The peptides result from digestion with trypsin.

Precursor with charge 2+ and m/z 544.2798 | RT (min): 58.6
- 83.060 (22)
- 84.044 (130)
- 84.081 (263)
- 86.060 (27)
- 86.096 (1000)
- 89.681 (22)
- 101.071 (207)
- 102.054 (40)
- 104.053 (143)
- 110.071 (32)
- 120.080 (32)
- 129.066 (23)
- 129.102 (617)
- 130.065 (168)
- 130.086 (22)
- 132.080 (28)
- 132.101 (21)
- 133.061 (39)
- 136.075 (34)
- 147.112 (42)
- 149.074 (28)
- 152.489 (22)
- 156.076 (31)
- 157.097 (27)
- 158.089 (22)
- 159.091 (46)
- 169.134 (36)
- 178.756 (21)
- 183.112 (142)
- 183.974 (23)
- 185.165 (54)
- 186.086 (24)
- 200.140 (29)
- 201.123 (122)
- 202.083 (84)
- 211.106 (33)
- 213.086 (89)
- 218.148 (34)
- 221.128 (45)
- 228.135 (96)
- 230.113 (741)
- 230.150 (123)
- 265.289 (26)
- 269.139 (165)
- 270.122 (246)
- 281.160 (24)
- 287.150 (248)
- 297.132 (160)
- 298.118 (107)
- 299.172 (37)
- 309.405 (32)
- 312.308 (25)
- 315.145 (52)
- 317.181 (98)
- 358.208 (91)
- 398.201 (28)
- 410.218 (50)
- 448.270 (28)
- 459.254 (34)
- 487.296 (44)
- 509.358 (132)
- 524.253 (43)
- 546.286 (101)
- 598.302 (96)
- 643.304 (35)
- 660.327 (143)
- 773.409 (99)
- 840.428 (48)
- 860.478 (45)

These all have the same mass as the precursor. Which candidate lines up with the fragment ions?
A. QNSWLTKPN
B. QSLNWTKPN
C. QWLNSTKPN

QWLNSTKPN (C). Matched b and y ions stand at 4 for A, 4 for B and 8 for C.

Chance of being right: 99%
Marked peaks: 84.044 -> imm(Q-NH3) | 84.081 -> imm(K-NH3) | 86.096 -> imm(L/I) | 101.071 -> a1+ | 133.061 -> y1+ | 159.091 -> imm(W) | 200.140 -> int. LN-CO | 202.083 -> int. NS | 213.086 -> y2-NH3+ | 221.128 -> y4-H2O++ | 228.135 -> int. LN | 230.113 -> y2+ | 230.150 -> int. TK | 287.150 -> a2+ | 297.132 -> b2-H2O+ | 298.118 -> b2-NH3+ | 299.172 -> int. STK-H2O | 315.145 -> b2+ | 317.181 -> int. STK | 358.208 -> y3+ | 410.218 -> b3-H2O+ | 459.254 -> y4+ | 546.286 -> y5+ | 643.304 -> y6-NH3+ | 660.327 -> y6+ | 773.409 -> y7+ | 840.428 -> b7-H2O+